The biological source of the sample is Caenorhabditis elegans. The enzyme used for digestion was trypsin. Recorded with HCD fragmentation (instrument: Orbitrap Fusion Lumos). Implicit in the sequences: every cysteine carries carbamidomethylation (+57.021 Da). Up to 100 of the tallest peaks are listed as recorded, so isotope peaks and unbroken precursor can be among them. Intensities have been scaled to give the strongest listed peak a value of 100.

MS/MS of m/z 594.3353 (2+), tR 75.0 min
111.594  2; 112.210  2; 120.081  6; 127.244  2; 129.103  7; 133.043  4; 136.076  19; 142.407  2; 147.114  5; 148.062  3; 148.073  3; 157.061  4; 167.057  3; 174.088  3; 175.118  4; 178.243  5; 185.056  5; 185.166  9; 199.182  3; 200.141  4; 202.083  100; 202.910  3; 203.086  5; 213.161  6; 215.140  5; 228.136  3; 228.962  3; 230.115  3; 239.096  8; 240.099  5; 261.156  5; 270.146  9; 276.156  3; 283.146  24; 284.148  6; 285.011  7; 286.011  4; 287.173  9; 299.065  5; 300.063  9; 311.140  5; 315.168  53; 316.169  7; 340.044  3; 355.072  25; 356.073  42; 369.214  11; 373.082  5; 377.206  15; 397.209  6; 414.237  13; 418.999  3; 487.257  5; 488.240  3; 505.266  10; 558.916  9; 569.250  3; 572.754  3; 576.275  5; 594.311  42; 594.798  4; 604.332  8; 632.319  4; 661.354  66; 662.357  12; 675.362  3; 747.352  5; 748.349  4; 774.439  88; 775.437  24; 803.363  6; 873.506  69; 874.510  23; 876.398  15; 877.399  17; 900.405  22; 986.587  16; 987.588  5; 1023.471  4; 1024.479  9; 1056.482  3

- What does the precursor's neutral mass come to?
  Evaluating 2 × (m/z − 1.00728) gives 1186.656 Da.

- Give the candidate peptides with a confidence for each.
  SNIVIGVQTEK (99%)

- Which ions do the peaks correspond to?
  y1-H2O: 129.103
y1: 147.114
a2: 174.088
b2-NH3: 185.056
int IV-CO: 185.166
int NI-CO: 200.141
b2: 202.083
b2 iso1: 203.086
int IV: 213.161
int NI: 228.136
int QT: 230.115
y2: 276.156
a3: 287.173
b3: 315.168
b3 iso1: 316.169
y3: 377.206
b4-NH3: 397.209
b4: 414.237
y4-H2O: 487.257
y4-NH3: 488.240
y4: 505.266
y5: 604.332
y6: 661.354
y6 iso1: 662.357
y7: 774.439
y7 iso1: 775.437
y8: 873.506
y8 iso1: 874.510
y9: 986.587
y9 iso1: 987.588

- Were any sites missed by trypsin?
  The peptide contains none.

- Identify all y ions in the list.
  y1, y2, y3, y4, y5, y6, y7, y8 and y9.

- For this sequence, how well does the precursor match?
  Computed m/z 594.3352, giving +0.2 ppm error.

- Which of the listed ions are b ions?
  b2, b3 and b4.